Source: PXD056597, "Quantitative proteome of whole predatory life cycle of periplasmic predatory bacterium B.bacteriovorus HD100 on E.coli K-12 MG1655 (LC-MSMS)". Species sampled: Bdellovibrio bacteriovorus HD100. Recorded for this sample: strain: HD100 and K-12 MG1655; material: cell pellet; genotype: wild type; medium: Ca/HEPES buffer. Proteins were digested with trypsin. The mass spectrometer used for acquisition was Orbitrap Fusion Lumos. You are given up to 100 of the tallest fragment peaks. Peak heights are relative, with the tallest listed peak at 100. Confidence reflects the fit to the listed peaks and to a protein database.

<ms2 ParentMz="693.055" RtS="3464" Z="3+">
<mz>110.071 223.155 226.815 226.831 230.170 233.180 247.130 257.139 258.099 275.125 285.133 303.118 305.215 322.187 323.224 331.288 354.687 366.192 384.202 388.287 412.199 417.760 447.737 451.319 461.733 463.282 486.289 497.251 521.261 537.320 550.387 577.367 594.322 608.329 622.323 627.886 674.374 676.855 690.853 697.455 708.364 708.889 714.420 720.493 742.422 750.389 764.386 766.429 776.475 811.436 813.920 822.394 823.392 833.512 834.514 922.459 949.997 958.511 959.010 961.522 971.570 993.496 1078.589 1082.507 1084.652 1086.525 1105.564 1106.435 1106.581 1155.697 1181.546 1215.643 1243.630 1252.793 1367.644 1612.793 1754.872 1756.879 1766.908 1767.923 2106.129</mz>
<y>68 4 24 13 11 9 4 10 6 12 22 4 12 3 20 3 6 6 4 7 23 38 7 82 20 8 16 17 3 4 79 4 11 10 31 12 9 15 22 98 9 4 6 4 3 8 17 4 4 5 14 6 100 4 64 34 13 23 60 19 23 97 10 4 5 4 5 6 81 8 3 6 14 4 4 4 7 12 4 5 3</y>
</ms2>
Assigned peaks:
451.319	y1+
550.387	y2+
697.455	y3+
834.514	y4+
417.760	y4++
971.570	y5+
486.289	y5++
1084.652	y6+
1155.697	y7+
627.886	y8++
742.422	y10++
463.282	b2+
594.322	b3+
708.364	b4+
823.392	b5+
922.459	b6+
993.496	b7+
1106.581	b8+
1243.630	b9+
622.323	b9++
690.853	b10++
764.386	b11++
813.920	b12++
1078.589	a8+
1215.643	a9+
247.130	int(HH-CO)
257.139	int(HF-CO)
275.125	int(HH)
285.133	int(HF)
322.187	int(ALH)
384.202	int(HFV)
521.261	int(HHFV)
110.071	imm H
305.215	intact tag
Proposed sequence: [TMTpro]-GTMNDVALHHFVK[TMTpro]
Confidence: 99%
Runners-up: nothing close
Molecular formula: C81[13C]14H151N21[15N]4O24S
Theoretical neutral mass: 2076.1436 Da
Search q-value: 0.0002
From protein: PilZ domain-containing protein (Bd0760, Q6MPT1)
Residues: 135-147
Protein's organism: Bdellovibrio bacteriovorus